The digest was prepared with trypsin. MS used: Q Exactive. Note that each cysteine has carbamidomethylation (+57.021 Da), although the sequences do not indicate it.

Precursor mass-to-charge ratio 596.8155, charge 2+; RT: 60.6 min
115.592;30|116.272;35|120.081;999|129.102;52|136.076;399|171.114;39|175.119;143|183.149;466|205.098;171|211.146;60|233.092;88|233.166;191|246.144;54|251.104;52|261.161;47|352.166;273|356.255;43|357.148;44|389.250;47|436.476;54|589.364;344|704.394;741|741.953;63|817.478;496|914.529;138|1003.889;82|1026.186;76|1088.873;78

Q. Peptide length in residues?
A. 10 residues in total.

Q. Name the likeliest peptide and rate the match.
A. YDPLDSLTIR
Estimated probability: 99%

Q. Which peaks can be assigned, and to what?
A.
- y1, 175.119
- y3, 389.250
- y5, 589.364
- y6, 704.394
- y7, 817.478
- y8, 914.529
- a2, 251.104
- internal PL-CO, 183.149
- internal PL, 211.146
- imm. Y, 136.076

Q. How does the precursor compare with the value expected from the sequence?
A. The computed m/z is 596.8141; the error is therefore +2.4 ppm.

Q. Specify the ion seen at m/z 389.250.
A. That's y3 at m/z 389.250, in other words the last 3 residues (TIR), charge 1+.

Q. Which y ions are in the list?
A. y1, y3, y5, y6, y7 and y8.